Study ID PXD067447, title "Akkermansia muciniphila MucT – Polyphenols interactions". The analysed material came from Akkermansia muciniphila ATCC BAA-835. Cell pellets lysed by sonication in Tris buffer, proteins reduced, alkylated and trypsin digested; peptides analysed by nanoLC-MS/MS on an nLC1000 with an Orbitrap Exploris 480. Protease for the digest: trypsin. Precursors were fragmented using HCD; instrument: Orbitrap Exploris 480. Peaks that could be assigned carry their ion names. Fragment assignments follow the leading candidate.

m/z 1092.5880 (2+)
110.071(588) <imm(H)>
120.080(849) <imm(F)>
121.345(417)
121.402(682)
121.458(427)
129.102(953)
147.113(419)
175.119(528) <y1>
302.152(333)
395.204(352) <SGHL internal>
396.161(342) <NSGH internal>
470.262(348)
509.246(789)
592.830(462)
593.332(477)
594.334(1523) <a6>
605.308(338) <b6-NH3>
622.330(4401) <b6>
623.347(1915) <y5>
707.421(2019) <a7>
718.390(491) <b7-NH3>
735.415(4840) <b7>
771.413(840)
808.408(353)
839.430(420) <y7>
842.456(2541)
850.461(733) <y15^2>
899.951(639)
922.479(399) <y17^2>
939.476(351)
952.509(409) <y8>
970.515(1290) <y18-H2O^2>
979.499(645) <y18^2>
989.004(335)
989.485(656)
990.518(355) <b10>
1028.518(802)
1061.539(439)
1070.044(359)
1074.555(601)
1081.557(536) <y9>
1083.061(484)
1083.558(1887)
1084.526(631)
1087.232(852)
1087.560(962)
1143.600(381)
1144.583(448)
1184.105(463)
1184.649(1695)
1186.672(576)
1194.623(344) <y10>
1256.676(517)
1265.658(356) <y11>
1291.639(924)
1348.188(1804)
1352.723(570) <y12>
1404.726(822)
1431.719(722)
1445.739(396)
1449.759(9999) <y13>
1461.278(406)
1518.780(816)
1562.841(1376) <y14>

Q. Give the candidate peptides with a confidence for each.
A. ILNSGHLPSALEITDSFTLR
Chance of being right: 99%

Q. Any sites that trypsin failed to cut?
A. The peptide contains none.

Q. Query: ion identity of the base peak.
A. It is y13 at m/z 1449.759: the last 13 residues (PSALEITDSFTLR), charge 1+.